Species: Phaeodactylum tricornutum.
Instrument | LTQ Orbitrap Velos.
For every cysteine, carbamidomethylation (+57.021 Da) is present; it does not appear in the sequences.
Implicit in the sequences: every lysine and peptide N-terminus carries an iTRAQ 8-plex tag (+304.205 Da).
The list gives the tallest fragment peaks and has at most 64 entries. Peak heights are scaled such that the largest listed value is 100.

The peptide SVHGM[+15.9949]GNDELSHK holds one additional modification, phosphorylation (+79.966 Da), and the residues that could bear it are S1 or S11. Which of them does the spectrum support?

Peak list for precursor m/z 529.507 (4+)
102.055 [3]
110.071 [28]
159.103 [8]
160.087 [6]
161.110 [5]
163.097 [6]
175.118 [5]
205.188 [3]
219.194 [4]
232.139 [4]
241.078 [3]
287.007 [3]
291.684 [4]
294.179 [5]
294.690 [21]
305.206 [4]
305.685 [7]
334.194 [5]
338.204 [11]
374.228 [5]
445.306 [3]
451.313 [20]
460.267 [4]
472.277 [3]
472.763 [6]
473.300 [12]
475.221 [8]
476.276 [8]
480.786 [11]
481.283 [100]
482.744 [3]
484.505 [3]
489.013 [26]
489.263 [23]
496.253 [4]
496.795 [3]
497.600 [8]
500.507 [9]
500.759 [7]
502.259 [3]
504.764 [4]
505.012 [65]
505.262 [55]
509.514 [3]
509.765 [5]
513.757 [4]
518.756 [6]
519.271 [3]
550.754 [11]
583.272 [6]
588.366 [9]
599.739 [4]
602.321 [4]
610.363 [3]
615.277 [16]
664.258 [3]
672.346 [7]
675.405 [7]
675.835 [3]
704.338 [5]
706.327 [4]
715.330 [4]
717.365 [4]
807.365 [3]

The site is S1, and the peptide is written S[+79.9663]VHGM[+15.9949]GNDELSHK. Fits S1, not S11: y3 2+ at 338.204, y3 at 675.405 and y10 2+ at 704.338.

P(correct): 0.99
Fragment ions:
102.06  imm. E
110.07  imm. H
294.69  y2 2+
305.21  tag ion
305.69  b3-H3PO4 2+
334.19  b4-H3PO4 2+
338.20  y3 2+
451.31  y1
473.30  b2-H3PO4
505.01  precursor-H3PO4 4+
505.26  precursor-H3PO4 4+ iso1
550.75  b8-H3PO4 2+
588.37  y2
599.74  b8 2+
602.32  y8 2+
610.36  b3-H3PO4
615.28  b9-H3PO4 2+
664.26  b9 2+
672.35  y10-CH4SO 2+
675.41  y3
675.84  y9 2+
704.34  y10 2+
715.33  b11-H3PO4 2+